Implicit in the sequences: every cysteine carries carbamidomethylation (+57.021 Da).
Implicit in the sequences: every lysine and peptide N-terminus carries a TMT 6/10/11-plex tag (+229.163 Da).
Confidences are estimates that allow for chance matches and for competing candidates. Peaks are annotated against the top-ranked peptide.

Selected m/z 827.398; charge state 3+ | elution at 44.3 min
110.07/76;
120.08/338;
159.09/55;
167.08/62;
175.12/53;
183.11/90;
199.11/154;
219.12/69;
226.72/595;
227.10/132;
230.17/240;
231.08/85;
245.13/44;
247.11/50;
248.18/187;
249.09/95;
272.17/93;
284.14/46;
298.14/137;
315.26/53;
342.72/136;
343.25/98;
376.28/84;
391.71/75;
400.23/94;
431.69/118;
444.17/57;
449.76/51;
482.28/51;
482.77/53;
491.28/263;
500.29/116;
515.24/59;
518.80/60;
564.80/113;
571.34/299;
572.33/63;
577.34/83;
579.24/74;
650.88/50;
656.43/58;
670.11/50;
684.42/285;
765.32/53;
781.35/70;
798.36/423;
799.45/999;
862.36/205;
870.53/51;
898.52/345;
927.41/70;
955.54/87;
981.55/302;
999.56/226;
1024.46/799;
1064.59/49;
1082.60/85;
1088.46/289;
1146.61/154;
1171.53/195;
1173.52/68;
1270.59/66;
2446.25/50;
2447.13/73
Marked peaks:
y1 +R: 175.12
y2 +P: 272.17
y4 +CM[Oxidation]: 579.24
y5 +W: 765.32
y6 +P: 862.36
y6(2+): 431.69
y8 +PE: 1088.46
b1 +I: 343.25
b3 +NN: 571.34
b4 +L: 684.42
b5 +D: 799.45
b6 +V: 898.52
b7 +T: 999.56
b8 +M[Oxidation]: 1146.61
y4-64: 515.24
y6-64: 798.36
y7-64: 927.41
y8-64: 1024.46
y9-64: 1171.53
y10-64: 1270.59
b7-18: 981.55
b8-64: 1082.60
a1: 315.26
a4: 656.43
a6: 870.53
internal PE-28: 199.11
internal M[Oxidation]V-28: 219.12
internal PE: 227.10
internal TM[Oxidation]-18: 231.08
internal FP: 245.13
internal M[Oxidation]V: 247.11
internal TM[Oxidation]: 249.09
internal PW: 284.14
internal PWC: 444.17
F immonium: 120.08
W immonium: 159.09
intact tag: 230.17
b3+i: 572.33
Interpretation: INNLDVTM[Oxidation]VFPEPWCM[Oxidation]PR (99%)
Modified residues: oxidation on M8 and oxidation on M16; Chemical formula: C107[13C]4H171N26[15N]O31S3; Theoretical neutral mass: 2479.1901 Da; Precursor neutral mass: 2479.172 Da

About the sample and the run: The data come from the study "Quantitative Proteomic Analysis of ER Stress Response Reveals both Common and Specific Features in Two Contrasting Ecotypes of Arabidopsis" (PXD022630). The sample was taken from Arabidopsis thaliana. Experimental condition: material: whole seedlings. Digestion protease: trypsin. Measured on Q Exactive (HCD).